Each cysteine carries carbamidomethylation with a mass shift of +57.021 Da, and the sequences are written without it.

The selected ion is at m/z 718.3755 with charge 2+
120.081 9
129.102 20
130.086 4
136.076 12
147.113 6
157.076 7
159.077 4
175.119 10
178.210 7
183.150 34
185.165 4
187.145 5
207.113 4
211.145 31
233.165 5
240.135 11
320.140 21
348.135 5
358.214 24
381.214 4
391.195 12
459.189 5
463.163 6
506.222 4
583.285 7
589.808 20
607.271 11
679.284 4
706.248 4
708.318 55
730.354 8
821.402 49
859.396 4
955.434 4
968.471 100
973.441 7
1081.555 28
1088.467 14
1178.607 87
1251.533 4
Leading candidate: ASVPLFITTN(deam)SER (very high)
PTMs: deamidation on N10 | Mass error: +0.7 ppm | Explained intensity: 74% | Neutral mass: 1434.736 Da
Ion assignments: 175.119 = y1; 391.195 = y3; 506.222 = y4; 607.271 = y5; 708.318 = y6; 821.402 = y7; 968.471 = y8; 1081.555 = y9; 1178.607 = y10; 589.808 = y10 2+; 159.077 = b2; 240.135 = b3-H2O; 183.150 = int(PL-CO); 211.145 = int(PL); 358.214 = int(PLF); 120.081 = F immonium

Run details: Source organism: Borreliella burgdorferi.